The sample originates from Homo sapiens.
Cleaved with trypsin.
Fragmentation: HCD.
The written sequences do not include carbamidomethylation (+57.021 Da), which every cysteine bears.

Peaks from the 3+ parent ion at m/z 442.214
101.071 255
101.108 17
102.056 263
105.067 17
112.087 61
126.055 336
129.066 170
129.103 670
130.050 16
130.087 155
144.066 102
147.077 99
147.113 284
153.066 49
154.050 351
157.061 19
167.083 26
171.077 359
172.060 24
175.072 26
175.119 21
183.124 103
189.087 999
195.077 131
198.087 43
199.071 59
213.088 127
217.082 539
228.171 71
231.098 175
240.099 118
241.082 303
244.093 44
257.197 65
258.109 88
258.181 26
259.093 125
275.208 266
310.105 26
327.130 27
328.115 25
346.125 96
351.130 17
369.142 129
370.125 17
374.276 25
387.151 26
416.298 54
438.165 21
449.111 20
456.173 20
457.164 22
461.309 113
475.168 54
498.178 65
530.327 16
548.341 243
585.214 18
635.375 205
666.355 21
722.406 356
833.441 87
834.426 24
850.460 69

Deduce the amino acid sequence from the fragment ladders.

For the precursor at m/z 442.214 in charge state 3+, the neutral mass is 1323.620 Da.

y series, C-terminal residue first, counted from water plus a proton (19.018):
y1 147.113: +128.095 = K
y2 275.208: +128.095 = K
y3 374.276: +99.068 = V
y4 461.309: +87.033 = S
y5 548.341: +87.032 = S
y6 635.375: +87.034 = S
y7 722.406: +87.031 = S
y8 850.460: +128.054 = Q
Whole peptide (MH+) minus the last y ion: 474.17 = residues left unassigned

b-ion series, N-terminus onward, starting at 1.007 (a proton):
b2 217.082: +216.075 = a gap (could be D + T, or E + S, in either order)
b3 346.125: +129.043 = E
b4 475.168: +129.043 = E

Partial sequence: [gap 216.075]EEQSSSSVKK.

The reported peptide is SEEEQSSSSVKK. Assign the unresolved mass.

Gap 216.075 -> SE (216.075)
Peptide mass: 1323.615 Da (calculated).

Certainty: very strong, 99%
Fragment annotation: 101.07 imm Q, 101.11 imm K, 102.06 imm E, 129.10 y1-H2O, 130.09 y1-NH3, 147.08 SS-CO internal, 147.11 y1, 157.06 SS-H2O internal, 175.07 SS internal, 189.09 a2, 199.07 b2-H2O, 217.08 b2, 228.17 VK internal, 231.10 EE-CO internal, 240.10 EQ-H2O internal, 241.08 EE-H2O internal, 257.20 y2-H2O, 258.11 EQ internal, 258.18 y2-NH3, 259.09 EE internal, 275.21 y2, 328.12 b3-H2O, 346.13 b3, 369.14 EEQ-H2O internal, 374.28 y3, 387.15 EEQ internal, 461.31 y4, 475.17 b4, 530.33 y5-H2O, 548.34 y5, 585.21 b5-H2O, 635.38 y6, 722.41 y7, 833.44 y8-NH3, 850.46 y8